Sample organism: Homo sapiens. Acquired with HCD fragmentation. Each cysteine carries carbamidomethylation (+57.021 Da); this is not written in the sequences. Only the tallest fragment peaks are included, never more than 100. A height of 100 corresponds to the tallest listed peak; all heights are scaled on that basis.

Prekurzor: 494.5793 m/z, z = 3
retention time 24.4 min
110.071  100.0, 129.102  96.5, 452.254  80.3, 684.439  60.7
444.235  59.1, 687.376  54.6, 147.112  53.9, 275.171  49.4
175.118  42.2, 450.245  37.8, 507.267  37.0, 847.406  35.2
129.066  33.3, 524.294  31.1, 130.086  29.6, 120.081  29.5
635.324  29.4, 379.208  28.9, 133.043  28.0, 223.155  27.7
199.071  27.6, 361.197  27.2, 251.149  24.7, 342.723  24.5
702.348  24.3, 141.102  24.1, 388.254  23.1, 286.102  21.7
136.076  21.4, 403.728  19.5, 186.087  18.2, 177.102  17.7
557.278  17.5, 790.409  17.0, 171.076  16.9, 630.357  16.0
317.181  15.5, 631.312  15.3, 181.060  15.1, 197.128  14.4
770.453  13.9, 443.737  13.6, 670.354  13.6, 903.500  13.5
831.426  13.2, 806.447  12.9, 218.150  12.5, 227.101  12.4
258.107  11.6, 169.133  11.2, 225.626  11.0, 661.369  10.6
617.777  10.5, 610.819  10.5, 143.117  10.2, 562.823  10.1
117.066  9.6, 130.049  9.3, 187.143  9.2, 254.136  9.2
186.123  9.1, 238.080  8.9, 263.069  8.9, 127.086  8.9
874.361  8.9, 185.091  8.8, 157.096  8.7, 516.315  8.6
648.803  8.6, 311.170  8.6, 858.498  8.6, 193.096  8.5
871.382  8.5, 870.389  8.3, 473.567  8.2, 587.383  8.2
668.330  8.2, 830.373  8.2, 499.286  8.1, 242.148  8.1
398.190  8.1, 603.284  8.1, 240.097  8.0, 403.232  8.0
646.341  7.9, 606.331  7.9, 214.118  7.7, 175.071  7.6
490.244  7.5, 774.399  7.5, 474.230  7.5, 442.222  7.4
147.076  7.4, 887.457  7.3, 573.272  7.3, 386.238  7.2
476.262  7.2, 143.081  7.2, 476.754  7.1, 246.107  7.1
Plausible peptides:
1. HLQAGQCGNQIGAK (50%)
2. HIQAGQCGNQIGAK (50%)
Leucine and isoleucine cannot be told apart here.
Measured neutral mass: 1480.716 Da
Assignments under the best match:
ion	m/z
Imm-H	110.071
y1-H2O	129.102
y7	687.376
y1	147.112
y3	275.171
b4	450.245
b5	507.267
y8	847.406
y1-NH3	130.086
b6	635.324
b3	379.208
Imm-C(cam)	133.043
a2	223.155
b3-H2O	361.197
b2	251.149
y4	388.254
y6	630.357
y7-NH3	670.354
y2	218.150
b4++	225.626
b5++	254.136
y5	516.315
y8-NH3	830.373
y5-NH3	499.286
internal-IGA	242.148
b5-NH3	490.244